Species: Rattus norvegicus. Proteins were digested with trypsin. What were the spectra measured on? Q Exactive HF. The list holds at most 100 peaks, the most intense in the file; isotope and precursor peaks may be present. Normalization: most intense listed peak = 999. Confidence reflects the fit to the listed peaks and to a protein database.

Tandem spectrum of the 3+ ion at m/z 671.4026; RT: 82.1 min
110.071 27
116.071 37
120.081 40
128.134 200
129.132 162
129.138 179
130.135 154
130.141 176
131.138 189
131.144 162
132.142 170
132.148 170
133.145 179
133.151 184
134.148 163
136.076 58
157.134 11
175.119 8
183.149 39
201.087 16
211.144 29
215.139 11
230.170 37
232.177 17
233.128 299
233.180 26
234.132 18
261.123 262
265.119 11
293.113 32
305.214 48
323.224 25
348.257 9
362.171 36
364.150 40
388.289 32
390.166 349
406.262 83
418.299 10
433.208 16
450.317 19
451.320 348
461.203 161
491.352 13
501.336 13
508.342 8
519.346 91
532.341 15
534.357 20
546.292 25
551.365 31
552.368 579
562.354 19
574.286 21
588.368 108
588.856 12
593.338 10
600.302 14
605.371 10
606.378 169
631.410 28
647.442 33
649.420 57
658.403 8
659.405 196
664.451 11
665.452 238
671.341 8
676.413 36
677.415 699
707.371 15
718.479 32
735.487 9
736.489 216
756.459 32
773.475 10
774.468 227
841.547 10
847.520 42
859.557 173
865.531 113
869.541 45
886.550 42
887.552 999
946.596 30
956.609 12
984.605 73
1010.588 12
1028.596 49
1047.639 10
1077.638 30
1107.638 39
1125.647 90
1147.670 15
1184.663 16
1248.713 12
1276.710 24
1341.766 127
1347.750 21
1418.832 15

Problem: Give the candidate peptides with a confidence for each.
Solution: (tmtpro)-TISAPLPYEALTK(tmtpro)
Confidence: 0.99

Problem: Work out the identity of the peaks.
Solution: 451.320: y1; 552.368: y2; 665.452: y3; 736.489: y4; 865.531: y5; 1028.596: y6; 1125.647: y7; 406.262: b1; 519.346: b2; 606.378: b3; 677.415: b4; 774.468: b5; 887.552: b6; 984.605: b7; 1147.670: b8; 1276.710: b9; 1347.750: b10; 534.357: y2-H2O; 647.442: y3-H2O; 718.479: y4-H2O; 847.520: y5-H2O; 1010.588: y6-H2O; 1107.638: y7-H2O; 501.336: b2-H2O; 588.368: b3-H2O; 659.405: b4-H2O; 756.459: b5-H2O; 869.541: b6-H2O; 491.352: a2; 649.420: a4; 859.557: a6; 956.609: a7; 1248.713: a9; 183.149: int(PL-CO); 201.087: int(EA); 211.144: int(PL); 215.139: int(LT); 233.128: int(PY-CO); 261.123: int(PY); 265.119: int(YE-CO); 293.113: int(YE); 364.150: int(YEA); 390.166: int(PYE); 461.203: int(PYEA); 574.286: int(PYEAL); 600.302: int(PLPYE); 671.341: int(PLPYEA); 136.076: immonium Y; 305.214: intact tag; 128.134: reporter ion; 129.132: reporter ion; 129.138: reporter ion; 130.135: reporter ion; 130.141: reporter ion; 131.138: reporter ion; 131.144: reporter ion; 132.142: reporter ion; 132.148: reporter ion; 133.145: reporter ion; 133.151: reporter ion; 134.148: reporter ion; 234.132: int(PY-CO) iso1

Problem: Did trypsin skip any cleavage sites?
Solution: The peptide contains none.